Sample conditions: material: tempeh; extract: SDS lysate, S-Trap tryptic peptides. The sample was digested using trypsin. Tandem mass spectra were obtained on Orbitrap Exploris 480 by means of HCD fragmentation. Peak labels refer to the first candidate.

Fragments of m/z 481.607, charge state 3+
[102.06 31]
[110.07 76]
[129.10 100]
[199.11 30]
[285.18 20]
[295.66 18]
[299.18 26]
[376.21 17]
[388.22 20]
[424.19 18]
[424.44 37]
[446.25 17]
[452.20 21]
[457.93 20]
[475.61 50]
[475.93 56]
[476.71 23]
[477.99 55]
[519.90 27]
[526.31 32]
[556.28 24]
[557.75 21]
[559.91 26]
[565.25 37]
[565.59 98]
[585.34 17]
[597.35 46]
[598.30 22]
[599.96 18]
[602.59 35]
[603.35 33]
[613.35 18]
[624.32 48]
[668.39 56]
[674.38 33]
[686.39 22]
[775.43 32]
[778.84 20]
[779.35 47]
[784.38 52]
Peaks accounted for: 603.35 y(6) | 674.38 y(7) +A | 775.43 y(8) +T | 388.22 y(8)(2+) | 526.31 b(5) | 597.35 b(6) +A | 299.18 b(6)(2+) | 668.39 b(7) +A | 585.34 y(6)-H2O | 376.21 b(8)-H2O(2+) | 475.61 parent-H2O(3+) | 475.93 parent-NH3(3+)
Best candidate: LRGQAAATAAKADKA
Certainty: 90%
Elemental formula: C60H107N21O20; Monoisotopic mass: 1441.8001 Da; Share of listed intensity explained: 30%; Bond coverage: 5 of 14; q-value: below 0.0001